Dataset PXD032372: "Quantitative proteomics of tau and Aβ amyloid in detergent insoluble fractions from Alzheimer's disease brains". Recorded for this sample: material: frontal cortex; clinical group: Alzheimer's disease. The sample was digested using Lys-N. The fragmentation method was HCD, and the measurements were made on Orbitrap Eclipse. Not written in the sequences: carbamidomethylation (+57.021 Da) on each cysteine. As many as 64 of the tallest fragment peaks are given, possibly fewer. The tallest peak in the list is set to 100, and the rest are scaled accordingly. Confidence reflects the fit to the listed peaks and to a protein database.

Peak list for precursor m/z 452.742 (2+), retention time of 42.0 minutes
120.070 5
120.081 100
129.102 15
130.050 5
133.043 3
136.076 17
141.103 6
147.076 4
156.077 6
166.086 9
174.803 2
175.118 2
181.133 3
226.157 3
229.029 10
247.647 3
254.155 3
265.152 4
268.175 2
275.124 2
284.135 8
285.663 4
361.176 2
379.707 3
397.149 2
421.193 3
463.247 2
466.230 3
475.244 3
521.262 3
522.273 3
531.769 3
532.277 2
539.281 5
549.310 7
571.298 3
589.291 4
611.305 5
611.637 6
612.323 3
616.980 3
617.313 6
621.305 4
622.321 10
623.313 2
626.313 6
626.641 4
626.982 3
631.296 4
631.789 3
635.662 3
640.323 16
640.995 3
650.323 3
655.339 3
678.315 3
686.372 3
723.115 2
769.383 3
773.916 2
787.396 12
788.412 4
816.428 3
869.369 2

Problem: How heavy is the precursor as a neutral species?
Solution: The value is 903.469 Da, the product of (m/z − 1.00728) and 2.

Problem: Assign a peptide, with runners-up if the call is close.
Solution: KPSPETFV, 0.95

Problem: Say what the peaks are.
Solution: 120.08 F immonium; 226.16 b2; 265.15 y2; 521.26 b5-H2O; 539.28 b5; 622.32 b6-H2O; 623.31 b6-NH3; 640.32 b6; 769.38 b7-H2O; 787.40 b7

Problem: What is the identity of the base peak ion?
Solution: m/z 120.081 is identified as F immonium, representing the immonium ion of phenylalanine.

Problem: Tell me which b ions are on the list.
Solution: b2, b5, b6 and b7.

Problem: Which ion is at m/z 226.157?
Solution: The m/z 226.157 peak is b2, meaning the first 2 residues (KP), charge 1+.